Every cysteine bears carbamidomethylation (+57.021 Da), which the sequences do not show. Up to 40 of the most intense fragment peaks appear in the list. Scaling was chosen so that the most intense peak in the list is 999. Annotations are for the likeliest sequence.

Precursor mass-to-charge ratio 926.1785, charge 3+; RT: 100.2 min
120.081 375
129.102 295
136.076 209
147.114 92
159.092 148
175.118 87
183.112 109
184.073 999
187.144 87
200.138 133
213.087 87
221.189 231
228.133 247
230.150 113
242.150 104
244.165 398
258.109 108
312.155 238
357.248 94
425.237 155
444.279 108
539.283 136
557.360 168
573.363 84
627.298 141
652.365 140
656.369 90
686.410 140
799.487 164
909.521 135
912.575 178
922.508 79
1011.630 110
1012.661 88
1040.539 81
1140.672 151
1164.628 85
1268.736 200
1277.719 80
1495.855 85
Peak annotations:
m/z 129.102: y1-H2O
m/z 147.114: y1
m/z 159.092: W immonium
m/z 200.138: a2
m/z 228.133: b2
m/z 244.165: y2
m/z 312.155: int PDV
m/z 357.248: y3
m/z 425.237: int PDVI
m/z 444.279: y4
m/z 539.283: b5
m/z 557.360: y5
m/z 627.298: int PDVISD
m/z 652.365: b6
m/z 686.410: y6
m/z 799.487: y7
m/z 912.575: y8
m/z 1011.630: y9
m/z 1140.672: y10
m/z 1268.736: y11
m/z 1495.855: y13
Suggested sequence: LNPDVISDWLQNLQEVLLELSLPK
Confidence in the match: secure
Mods: none | Molecular formula: C127H206N30O39 | Backbone bonds with an ion: 15 of 23 | From protein: Angiotensinogen (agt, A0A8C4E112)

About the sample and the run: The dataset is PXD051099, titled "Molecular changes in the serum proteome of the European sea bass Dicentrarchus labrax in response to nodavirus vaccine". Origin (species): Dicentrarchus labrax. The sample: material: blood serum. Protease: trypsin. Instrument: Orbitrap Exploris 480.